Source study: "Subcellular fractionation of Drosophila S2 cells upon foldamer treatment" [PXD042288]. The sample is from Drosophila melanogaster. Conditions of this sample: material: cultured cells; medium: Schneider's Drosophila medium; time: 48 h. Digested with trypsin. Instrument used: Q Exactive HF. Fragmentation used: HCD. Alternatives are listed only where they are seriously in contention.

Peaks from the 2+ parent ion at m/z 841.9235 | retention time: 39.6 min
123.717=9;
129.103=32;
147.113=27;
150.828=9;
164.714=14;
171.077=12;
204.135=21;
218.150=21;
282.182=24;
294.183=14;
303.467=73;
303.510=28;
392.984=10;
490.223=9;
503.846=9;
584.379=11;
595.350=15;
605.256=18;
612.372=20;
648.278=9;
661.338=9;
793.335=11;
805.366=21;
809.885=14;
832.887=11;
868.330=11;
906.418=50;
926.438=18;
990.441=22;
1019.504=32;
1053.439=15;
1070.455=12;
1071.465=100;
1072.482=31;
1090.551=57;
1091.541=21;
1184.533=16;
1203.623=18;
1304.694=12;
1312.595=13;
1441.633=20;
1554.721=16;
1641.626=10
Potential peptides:
1) KLEQLPYYEEAN[+0.9840]GK | fair, 80%
2) anything else | speculative, 20%
Ion assignments:
y1: 147.113
y2: 204.135
y6: 648.278
y9: 1071.465
y10: 1184.533
y11: 1312.595
y12: 1441.633
y13: 1554.721
b5: 612.372
y1-H2O: 129.103
y7-H2O: 793.335
y9-H2O: 1053.439
b5-NH3: 595.350